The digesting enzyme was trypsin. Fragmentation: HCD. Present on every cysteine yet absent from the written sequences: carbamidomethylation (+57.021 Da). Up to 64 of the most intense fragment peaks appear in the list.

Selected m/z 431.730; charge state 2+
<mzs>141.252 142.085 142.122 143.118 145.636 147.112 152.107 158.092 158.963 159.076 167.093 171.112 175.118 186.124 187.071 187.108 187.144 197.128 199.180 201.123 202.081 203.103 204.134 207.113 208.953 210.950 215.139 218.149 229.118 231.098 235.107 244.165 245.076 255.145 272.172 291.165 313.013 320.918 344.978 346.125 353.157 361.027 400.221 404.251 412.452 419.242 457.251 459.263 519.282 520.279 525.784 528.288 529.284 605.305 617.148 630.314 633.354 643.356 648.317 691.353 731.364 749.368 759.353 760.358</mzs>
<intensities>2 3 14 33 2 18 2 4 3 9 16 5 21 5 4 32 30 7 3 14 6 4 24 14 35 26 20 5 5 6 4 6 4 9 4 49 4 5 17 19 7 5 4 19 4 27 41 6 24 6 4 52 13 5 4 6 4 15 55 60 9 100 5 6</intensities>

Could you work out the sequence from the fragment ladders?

The precursor, m/z 431.730 with charge state 2+, has neutral mass 861.445 Da.

Start at 19.018 (water plus a proton) and follow the y series from the C-terminus:
y1 147.112: +128.094 = K
y2 204.134: +57.022 = G
y3 291.165: +87.031 = S
y4 404.251: +113.086 = L/I
y5 519.282: +115.031 = D
y6 648.317: +129.035 = E
y7 749.368: +101.051 = T
From the end of the y ladder to the whole peptide (MH+): 113.08 = L/I

Match = ITEDLSGK, mass (calc.) = 861.444 Da. Note that the steps do not separate L from I.

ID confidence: high, 99%
Fragment matches: y1 147.112, y2 204.134, y3 291.165, y4 404.251, y5 519.282, y6 648.317, y7 749.368, b2 215.139, y2-H2O 186.124, y2-NH3 187.108, y6-H2O 630.314, y7-H2O 731.364, b2-H2O 197.128, a2 187.144, internal LS 201.123, internal TE-CO 203.103, internal DL 229.118, internal TE 231.098, internal ED 245.076, internal TED 346.125